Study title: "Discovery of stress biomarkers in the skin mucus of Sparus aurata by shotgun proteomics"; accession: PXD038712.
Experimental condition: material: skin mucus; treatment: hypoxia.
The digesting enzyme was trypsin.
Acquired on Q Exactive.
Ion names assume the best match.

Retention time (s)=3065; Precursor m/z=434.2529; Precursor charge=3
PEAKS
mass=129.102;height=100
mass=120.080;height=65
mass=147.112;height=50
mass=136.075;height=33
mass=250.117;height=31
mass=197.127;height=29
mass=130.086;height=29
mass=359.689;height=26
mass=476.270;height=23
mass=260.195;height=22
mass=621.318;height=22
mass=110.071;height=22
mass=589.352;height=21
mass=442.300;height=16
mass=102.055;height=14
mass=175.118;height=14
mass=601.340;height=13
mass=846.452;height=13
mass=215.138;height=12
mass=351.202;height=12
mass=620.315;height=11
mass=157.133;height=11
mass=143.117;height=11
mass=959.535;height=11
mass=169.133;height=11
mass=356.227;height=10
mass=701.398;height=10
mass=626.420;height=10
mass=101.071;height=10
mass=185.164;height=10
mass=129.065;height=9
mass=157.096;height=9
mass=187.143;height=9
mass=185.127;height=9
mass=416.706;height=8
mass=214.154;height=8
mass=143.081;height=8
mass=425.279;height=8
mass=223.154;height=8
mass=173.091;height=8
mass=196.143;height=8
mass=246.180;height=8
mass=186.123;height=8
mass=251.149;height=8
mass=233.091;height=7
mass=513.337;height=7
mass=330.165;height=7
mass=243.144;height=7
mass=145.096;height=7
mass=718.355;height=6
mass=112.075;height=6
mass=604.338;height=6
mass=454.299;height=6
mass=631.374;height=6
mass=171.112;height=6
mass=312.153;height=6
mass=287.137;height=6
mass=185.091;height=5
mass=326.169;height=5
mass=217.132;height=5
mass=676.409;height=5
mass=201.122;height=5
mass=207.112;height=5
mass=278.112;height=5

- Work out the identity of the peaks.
  y1 +K = 147.112, y2 +I = 260.195, y3 2+ +L = 187.143, y7 = 846.452, y8 +L = 959.535, y11 2+ +GGK = 601.340, b2 +VG = 157.096, y1-NH3 = 130.086, a2 = 129.102, a3 = 186.123, int. GGK = 243.144, int. GGKL = 356.227, imm Q = 101.071, imm E = 102.055

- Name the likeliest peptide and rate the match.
  VGGKLEDTQLIK - very high, 99%

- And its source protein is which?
  T-complex protein 1 subunit epsilon (CCT5, A0A671XH78), residues 215 to 226.

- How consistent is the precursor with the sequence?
  Against the calculated m/z of 434.2539, the error is -2.3 ppm.

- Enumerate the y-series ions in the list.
  y1, y2, y3, y7, y8 and y11.